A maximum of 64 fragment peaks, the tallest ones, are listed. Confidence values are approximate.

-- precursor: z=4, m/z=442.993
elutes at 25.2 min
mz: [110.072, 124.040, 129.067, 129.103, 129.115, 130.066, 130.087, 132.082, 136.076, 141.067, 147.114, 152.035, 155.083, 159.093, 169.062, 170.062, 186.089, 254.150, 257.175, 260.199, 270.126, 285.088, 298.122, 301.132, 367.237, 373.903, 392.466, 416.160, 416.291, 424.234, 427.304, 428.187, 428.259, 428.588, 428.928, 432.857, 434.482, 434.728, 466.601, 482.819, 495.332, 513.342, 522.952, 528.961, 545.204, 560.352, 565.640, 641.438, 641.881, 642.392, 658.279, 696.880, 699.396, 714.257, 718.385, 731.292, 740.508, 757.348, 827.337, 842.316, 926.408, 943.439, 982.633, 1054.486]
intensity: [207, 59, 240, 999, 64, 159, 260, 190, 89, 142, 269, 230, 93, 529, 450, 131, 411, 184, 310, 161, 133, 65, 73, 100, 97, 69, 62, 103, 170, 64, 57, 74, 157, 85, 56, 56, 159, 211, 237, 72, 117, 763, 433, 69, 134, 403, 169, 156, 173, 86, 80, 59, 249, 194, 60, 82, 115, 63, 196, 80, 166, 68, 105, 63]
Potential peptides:
- GQWDYHEIVKPGVLK (99%)
Modified residues: none
Chemical formula: C83H125N21O22
Explained intensity: 63%
Bonds covered: 12 of 14
Order not shown by the fragments: G1-Q2, G12-V13
What each peak is: 129.103 = y1-H2O | 513.342 = y5 | 159.093 = imm W | 169.062 = b2-NH3 | 186.089 = b2 | 560.352 = y10 2+ | 257.175 = y5 2+ | 147.114 = y1 | 130.087 = y1-NH3 | 699.396 = y12 2+ | 466.601 = y12 3+ | 110.072 = imm H | 254.150 = internal PGV | 641.881 = y11 2+ | 416.291 = y4 | 260.199 = y2 | 428.259 = y11 3+ | 641.438 = y6 | 545.204 = internal DYHE | 740.508 = y7 | 982.633 = y9 | 416.160 = internal DYH | 301.132 = internal YH | 367.237 = internal PGVL | 155.083 = internal PG | 136.076 = imm Y | 482.819 = y9-H2O 2+ | 373.903 = y10 3+ | 427.304 = y8 2+

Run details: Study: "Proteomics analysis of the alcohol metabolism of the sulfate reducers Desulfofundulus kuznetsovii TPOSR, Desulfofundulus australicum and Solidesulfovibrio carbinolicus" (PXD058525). Recorded for this sample: material: cells; genotype: wild type; treatment: electron donor: ethanol; dose: 20 mM; medium: sulfate basal medium with cobalt and vitamin B12; time: mid-exponential phase. Digestion enzyme: trypsin. Which instrument and fragmentation? Orbitrap Exploris 480 and HCD.